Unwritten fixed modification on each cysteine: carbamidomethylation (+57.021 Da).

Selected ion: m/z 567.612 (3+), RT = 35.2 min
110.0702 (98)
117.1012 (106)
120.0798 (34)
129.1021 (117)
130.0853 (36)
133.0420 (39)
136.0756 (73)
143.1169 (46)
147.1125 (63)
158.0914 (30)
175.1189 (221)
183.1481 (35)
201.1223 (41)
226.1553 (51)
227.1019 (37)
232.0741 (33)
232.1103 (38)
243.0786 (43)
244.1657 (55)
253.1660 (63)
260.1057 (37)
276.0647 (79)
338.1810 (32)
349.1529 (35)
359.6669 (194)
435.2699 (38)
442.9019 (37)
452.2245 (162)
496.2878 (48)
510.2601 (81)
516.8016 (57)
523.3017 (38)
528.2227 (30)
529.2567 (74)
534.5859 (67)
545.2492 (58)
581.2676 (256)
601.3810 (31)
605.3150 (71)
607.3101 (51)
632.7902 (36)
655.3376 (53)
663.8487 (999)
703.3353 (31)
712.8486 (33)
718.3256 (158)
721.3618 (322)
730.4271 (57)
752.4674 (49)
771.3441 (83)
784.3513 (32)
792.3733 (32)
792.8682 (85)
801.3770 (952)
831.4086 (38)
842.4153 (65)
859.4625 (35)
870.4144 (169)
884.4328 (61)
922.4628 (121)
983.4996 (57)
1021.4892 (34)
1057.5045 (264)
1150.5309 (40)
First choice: VCDIRPEIHENYR
Confidence: confident
Calculated mass: 1699.8100 Da; Share of listed intensity explained: 74%; Bond coverage: 11 of 12; Taxon: Homo sapiens; Precursor neutral mass: 1699.814 Da
Matched peaks: 663.85 y10²⁺, 801.38 y12²⁺, 721.36 y11²⁺, 1057.50 y8, 581.27 y4, 175.12 y1, 359.67 y5²⁺, 870.41 b7, 452.22 y3, 718.33 y5, 110.07 imm H, 792.87 y12-NH3²⁺, 276.06 int(CD), 529.26 y8²⁺, 136.08 imm Y, 534.59 y12³⁺, 842.42 a7, 545.25 int(CDIR), 983.50 b8, 655.34 y10-NH3²⁺, 607.31 y9²⁺, 496.29 int(IRPE), 133.04 imm C(cam), 232.11 a2, 831.41 y6, 227.10 int(PE), 260.11 b2, 442.90 y10³⁺, 712.85 y11-NH3²⁺, 792.37 y12-H2O²⁺, 338.18 y2, 158.09 y1-NH3

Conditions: The sample material stems from Homo sapiens. Fragmentation method: HCD.